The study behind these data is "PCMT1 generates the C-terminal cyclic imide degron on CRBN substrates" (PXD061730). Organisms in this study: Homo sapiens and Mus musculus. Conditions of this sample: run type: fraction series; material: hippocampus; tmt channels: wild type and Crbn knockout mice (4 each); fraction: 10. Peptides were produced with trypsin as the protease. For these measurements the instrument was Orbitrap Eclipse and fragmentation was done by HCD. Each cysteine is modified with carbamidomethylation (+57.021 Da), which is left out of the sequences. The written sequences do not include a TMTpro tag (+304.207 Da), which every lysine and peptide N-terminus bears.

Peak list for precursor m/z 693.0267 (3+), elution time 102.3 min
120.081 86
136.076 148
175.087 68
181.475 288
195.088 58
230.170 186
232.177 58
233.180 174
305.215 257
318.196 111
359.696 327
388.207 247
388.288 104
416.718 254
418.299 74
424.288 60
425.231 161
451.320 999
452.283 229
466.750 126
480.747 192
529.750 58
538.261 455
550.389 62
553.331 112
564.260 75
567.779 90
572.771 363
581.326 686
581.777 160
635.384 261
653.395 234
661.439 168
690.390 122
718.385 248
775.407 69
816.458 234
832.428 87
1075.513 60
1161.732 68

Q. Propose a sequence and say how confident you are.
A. FEHGGQDSVYW[Oxidation]K
Match confidence: 0.90

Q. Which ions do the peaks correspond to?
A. 451.320 y(1); 581.326 b(2); 538.261 b(7)(2+); 572.771 b(8)-H2O(2+); 359.696 b(3)(2+); 635.384 y(2)-H2O; 305.215 intact tag; 416.718 b(5)(2+); 718.385 b(3); 388.207 b(4)(2+); 653.395 y(2); 816.458 y(3); 452.283 b(1); 480.747 b(6)(2+); 581.777 b(8)(2+); 136.076 immonium Y; 690.390 a(3); 553.331 a(2); 832.428 b(5); 120.081 immonium F; 775.407 b(4); 424.288 a(1); 1075.513 b(7); 195.088 int HG; 529.750 b(7)-NH3(2+)

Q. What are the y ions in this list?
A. y1, y2 and y3.

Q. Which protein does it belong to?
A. F-box only protein 2 (FBXO2, Q9UK22, Homo sapiens), residues 269 to 280 (not unique: other genes encoding it, 1).

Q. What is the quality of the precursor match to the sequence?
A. Computed m/z 693.0260, giving +1.0 ppm error.